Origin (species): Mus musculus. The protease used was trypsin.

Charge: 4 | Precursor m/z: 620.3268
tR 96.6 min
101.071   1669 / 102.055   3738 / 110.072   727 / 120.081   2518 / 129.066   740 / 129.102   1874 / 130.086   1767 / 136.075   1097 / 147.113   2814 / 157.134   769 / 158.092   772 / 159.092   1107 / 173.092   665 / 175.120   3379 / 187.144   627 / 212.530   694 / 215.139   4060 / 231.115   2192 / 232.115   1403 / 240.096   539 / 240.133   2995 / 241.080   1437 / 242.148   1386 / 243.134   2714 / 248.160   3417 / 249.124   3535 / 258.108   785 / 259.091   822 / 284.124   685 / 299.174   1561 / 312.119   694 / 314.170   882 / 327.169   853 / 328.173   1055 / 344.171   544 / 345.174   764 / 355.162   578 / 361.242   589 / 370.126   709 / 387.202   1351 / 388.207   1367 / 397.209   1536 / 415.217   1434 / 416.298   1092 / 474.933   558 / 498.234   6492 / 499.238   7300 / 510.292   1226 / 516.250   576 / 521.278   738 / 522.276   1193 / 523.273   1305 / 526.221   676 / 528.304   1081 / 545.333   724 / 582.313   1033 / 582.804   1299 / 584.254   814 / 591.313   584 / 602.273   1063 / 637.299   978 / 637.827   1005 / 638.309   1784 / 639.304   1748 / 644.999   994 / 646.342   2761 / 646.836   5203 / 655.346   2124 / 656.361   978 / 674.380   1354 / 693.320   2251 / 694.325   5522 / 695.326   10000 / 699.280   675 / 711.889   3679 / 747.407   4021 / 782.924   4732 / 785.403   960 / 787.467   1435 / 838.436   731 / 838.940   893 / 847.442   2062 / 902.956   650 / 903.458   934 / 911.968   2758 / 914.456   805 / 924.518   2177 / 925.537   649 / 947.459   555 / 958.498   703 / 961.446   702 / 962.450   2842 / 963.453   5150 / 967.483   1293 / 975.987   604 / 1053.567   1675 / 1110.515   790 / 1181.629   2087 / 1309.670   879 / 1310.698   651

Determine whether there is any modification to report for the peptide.
None.

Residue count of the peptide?
Residues: 21.

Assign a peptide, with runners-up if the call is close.
LEATLQEEAAIQQEHLEELKR [0.99]

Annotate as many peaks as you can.
mz,ion
175.120,y1 +R
416.298,y3 +LK
545.333,y4 +E
674.380,y5 +E
787.467,y6 +L
924.518,y7 +H
1053.567,y8 +E
1181.629,y9 +Q
591.313,y9^2
1309.670,y10 +Q
655.346,y10^2
711.889,y11^2 +I
474.933,y11^3
747.407,y12^2 +A
782.924,y13^2 +A
522.276,y13^3
847.442,y14^2 +E
911.968,y15^2 +E
975.987,y16^2 +Q
243.134,b2 +LE
314.170,b3 +A
415.217,b4 +T
528.304,b5 +L
656.361,b6 +Q
785.403,b7 +E
914.456,b8 +E
902.956,b16^2
967.483,b17^2 +E
158.092,y1-17
582.313,y9-18^2
582.804,y9-17^2
646.342,y10-18^2
646.836,y10-17^2
838.436,y14-18^2
838.940,y14-17^2
903.458,y15-17^2
397.209,b4-18
510.292,b5-18
215.139,a2
101.071,immonium Q
102.055,immonium E
110.072,immonium H